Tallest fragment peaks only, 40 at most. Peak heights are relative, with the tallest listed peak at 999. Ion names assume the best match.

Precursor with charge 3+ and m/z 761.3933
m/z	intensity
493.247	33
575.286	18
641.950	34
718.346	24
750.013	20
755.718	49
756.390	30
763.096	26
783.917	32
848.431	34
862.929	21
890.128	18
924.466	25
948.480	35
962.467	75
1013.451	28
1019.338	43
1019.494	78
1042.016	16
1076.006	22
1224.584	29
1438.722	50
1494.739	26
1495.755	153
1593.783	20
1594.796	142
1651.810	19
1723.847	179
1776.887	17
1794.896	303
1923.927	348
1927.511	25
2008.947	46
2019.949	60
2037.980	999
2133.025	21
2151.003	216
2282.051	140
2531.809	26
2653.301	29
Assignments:
948.480 y16^2
1224.584 b9
1438.722 b11
1495.755 b12
1594.796 b13
1723.847 b14
1794.896 b15
1923.927 b16
962.467 b16^2
2037.980 b17
1019.494 b17^2
1776.887 b15-H2O
2019.949 b17-H2O
2133.025 b18-H2O
755.718 precursor-NH3^3
Plausible peptides:
1) (ac)-TSRRWFHPNITGVEAENLL [99%]
Calculated monoisotopic mass: 2281.1604 Da
Precursor mass error: -1.0 ppm
Intensity explained: 72%
Backbone bonds with an ion: 9 of 18
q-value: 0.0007
Protein's organism: Mus musculus
Precursor neutral mass: 2281.158 Da
Stretches of unproven order: T1-R3, R4-N9, I10-T11

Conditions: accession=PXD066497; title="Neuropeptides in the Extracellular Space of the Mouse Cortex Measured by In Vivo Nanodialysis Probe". Biological source: Mus musculus. The peptides were analyzed without enzymatic digestion. For these measurements the instrument was timsTOF Pro.